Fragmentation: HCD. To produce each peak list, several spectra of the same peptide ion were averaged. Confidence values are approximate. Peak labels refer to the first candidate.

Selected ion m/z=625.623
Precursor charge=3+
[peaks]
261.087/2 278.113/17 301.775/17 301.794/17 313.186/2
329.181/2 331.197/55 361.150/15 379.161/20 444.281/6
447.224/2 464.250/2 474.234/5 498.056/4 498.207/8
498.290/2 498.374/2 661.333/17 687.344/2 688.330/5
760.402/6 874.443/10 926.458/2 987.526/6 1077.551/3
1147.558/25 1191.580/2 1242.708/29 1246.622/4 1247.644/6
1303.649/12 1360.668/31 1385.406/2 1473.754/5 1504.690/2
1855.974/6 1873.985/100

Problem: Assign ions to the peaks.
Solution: 331.197 is y3 +PSK, 444.281 is y4 +I, 661.333 is y6 +GC[+57.0215], 760.402 is y7 +V, 874.443 is y8 +N, 987.526 is y9 +L, 1246.622 is y12 +GVC, 1303.649 is y13 +G, 278.113 is b2 +YN, 313.186 is y3-18, 261.087 is b2-17, 361.150 is b3-98, 474.234 is b4-98, 687.344 is b7-98, 1247.644 is y12 isotope

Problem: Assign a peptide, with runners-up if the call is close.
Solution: YNT[+79.9663]LGGVCLNVGC[+57.0215]IPSK
Match probability: 0.99
Alternatives: -

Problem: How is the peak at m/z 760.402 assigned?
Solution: m/z 760.402 is y7: the last 7 residues (VGCIPSK), charge 1+.